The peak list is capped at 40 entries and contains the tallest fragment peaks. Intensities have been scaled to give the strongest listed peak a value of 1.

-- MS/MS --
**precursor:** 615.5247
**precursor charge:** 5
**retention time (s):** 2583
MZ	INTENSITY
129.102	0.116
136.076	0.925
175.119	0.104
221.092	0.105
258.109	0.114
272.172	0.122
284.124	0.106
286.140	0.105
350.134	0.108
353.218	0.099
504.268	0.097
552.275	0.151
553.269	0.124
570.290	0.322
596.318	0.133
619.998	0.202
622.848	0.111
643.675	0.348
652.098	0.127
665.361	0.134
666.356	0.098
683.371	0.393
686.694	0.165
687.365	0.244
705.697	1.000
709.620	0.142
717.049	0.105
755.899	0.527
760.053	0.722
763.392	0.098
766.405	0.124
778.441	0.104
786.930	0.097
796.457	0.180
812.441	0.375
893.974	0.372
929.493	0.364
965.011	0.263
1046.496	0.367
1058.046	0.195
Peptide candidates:
1) QGVIGDLLYGEAAYIHELRGQMKQVER [very high]
PTMs: none
Chemical formula: C135H217N39O41S
Precursor mass error: +1.8 ppm
Share of listed intensity explained: 82%
Bonds covered: 13 of 26
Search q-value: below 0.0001
Order not fixed by the main ion series: Q1-D6, L18-E26
Peaks accounted for: 136.076 Y immonium, 175.119 y1, 221.092 internal YG, 258.109 internal GEA, 286.140 internal IGD, 350.134 internal YGE, 504.268 y12^3, 552.275 b6-18, 570.290 b6, 596.318 y14^3, 619.998 y15^3, 622.848 y10^2, 643.675 y16^3, 665.361 b7-18, 683.371 b7, 686.694 y17^3, 687.365 y11^2, 705.697 y18^3, 755.899 y12^2, 760.053 y19^3, 778.441 b8-18, 796.457 b8, 812.441 y13^2, 893.974 y14^2, 929.493 y15^2, 965.011 y16^2, 1058.046 y18^2

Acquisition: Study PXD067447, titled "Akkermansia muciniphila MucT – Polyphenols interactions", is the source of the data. The origin of the sample is Akkermansia muciniphila ATCC BAA-835. Sample conditions: strain: MucT (ATCC BAA-835); material: cells; medium: basal medium; treatment: vehicle control; time: 21 h. Proteins were subjected to digestion with trypsin. Instrument: Orbitrap Exploris 480; fragmentation: HCD.